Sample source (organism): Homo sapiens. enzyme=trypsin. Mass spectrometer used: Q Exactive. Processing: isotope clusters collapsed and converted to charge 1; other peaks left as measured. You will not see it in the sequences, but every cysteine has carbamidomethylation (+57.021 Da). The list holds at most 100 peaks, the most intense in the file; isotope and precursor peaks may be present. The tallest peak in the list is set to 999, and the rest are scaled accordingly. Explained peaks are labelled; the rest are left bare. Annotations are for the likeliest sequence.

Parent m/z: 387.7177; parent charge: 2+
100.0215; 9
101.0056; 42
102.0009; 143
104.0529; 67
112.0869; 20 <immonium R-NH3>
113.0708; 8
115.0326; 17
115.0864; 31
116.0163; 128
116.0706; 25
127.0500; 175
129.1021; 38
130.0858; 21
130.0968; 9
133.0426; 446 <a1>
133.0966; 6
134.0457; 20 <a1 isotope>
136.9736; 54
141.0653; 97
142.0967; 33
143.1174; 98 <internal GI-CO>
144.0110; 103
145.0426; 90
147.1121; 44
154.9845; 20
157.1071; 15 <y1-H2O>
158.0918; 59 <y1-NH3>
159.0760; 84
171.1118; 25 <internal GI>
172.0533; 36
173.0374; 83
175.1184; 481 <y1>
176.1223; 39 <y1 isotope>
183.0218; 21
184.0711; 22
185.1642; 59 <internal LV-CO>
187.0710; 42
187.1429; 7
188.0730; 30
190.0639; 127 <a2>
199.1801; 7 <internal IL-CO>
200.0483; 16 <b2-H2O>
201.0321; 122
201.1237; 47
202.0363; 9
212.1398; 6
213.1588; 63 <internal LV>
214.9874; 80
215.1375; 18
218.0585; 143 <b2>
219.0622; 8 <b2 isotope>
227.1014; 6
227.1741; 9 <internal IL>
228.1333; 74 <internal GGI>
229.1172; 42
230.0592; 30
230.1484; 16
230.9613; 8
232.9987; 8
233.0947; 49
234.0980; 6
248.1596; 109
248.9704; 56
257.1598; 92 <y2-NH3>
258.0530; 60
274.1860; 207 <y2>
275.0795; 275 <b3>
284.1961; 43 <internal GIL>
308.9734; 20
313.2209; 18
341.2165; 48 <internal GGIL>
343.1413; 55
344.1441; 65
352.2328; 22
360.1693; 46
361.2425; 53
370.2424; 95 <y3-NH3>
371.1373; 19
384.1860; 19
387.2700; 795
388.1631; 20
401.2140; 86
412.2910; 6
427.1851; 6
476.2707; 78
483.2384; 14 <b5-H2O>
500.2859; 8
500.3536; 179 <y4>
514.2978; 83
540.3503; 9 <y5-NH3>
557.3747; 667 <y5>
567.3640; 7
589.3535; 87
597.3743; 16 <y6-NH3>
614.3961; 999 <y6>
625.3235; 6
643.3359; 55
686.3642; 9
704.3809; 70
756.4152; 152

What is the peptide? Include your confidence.
CGGILVR, 0.99